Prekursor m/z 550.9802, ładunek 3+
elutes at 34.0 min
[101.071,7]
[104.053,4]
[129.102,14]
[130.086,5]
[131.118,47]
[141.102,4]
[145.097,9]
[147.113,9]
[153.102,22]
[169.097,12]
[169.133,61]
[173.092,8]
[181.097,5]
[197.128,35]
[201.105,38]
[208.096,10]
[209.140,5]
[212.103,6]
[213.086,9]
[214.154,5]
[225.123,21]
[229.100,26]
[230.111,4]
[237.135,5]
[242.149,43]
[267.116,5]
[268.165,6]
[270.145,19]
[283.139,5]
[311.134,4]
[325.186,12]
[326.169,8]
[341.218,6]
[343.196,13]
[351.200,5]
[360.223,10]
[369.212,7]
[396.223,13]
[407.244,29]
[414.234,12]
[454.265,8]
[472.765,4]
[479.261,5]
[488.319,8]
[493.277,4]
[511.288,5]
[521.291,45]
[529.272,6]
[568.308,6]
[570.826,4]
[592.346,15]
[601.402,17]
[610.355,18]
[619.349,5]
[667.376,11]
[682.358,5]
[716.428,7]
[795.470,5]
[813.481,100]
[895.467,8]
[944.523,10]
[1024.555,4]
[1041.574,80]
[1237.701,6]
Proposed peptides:
1) LQTAPVPMPDLKNVK 99%
Intensity explained: 86% | Cleavages seen: 12 of 14 | Source protein: Microtubule-associated protein tau (MAPT, P10636) | Protein's organism: Homo sapiens | Observed mass: 1649.919 Da
Fragment assignments: y(7) 813.481; y(9) 1041.574; int(PV-28) 169.133; y(9)^2 521.291; b(2) 242.149; int(PM-28) 201.105; int(PV) 197.128; y(7)^2 407.244; int(PM) 229.100; b(2)-17 225.123; int(TAP) 270.145; b(6) 610.355; y(5) 601.402; b(6)-18 592.346; y(1)-18 129.102; b(3) 343.196; b(4)-18 396.223; b(4) 414.234; b(3)-18 325.186; int(AP) 169.097; int(PDLKNV) 667.376; y(8) 944.523; y(3) 360.223; int(TA-28) 145.097; int(PD) 213.086; y(1) 147.113; int(TA) 173.092; int(PDLK) 454.265; y(4) 488.319; b(3)-17 326.169; y(6) 716.428; int(TAPV) 369.212; imm. Q 101.071; int(APV) 268.165; int(PDLKN) 568.308; int(QT-18) 212.103; y(11) 1237.701; y(11)^2 619.349; a(2) 214.154; y(1)-17 130.086; int(PMPDLK) 682.358; y(7)-18 795.470; b(5) 511.288; int(QT) 230.111; b(5)-18 493.277; int(AP-28) 141.102; y(8)^2 472.765; y(9)-17 1024.555; y(10)^2 570.826; imm. M 104.053

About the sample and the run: This sample is of Homo sapiens origin. Sample details: material: recombinant tau 0N4R protein; genotype: wild type tau; treatment: PKA then SAPK4 phosphorylation. Digestion was done with trypsin. Measurements were performed with Q Exactive as the instrument.